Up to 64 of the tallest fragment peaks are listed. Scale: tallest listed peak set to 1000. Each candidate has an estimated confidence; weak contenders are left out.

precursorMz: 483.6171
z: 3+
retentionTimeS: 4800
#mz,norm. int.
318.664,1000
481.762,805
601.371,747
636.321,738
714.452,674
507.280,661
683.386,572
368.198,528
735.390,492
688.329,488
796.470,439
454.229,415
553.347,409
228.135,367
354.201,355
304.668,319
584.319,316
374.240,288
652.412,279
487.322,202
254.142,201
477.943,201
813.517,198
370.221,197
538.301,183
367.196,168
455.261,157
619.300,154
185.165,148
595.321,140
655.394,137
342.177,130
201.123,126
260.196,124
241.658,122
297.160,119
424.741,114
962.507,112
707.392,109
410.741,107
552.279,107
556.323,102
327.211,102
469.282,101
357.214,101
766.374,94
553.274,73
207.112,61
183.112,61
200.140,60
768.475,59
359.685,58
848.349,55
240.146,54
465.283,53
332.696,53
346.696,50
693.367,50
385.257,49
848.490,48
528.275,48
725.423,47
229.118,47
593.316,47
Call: [Carbamyl]-GIRHEVININLK 99%
PTMs: carbamylation on the N-terminus | Error: +2.4 ppm | Matched intensity: 61% | Protein: Glutathione S-transferase omega-1 (GSTO1, P78417) | Neutral mass: 1447.829 Da
Labelled peaks: y2 +LK = 260.20, y3 +N = 374.24, y4 +I = 487.32, y5 +N = 601.37, y6 +I = 714.45, y7 +V = 813.52, b3 +[Carbamyl]-GIR = 370.22, b4 +H = 507.28, b4^2 = 254.14, b5 +E = 636.32, b5^2 = 318.66, b6 +V = 735.39, b6^2 = 368.20, b7^2 +I = 424.74, b8 +N = 962.51, b8^2 = 481.76, b9^2 +I = 538.30, b10^2 +N = 595.32, y3-NH3 = 357.21, b5-NH3 = 619.30, b6-NH3^2 = 359.69, a6 = 707.39, parent-NH3^3 = 477.94, IN-CO internal = 200.14, EV-CO internal = 201.12, IN internal = 228.14, EV internal = 229.12, NIN internal = 342.18, ININ internal = 455.26

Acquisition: The analysed material came from Homo sapiens. Proteolysis: trypsin. Method used for fragmentation: HCD.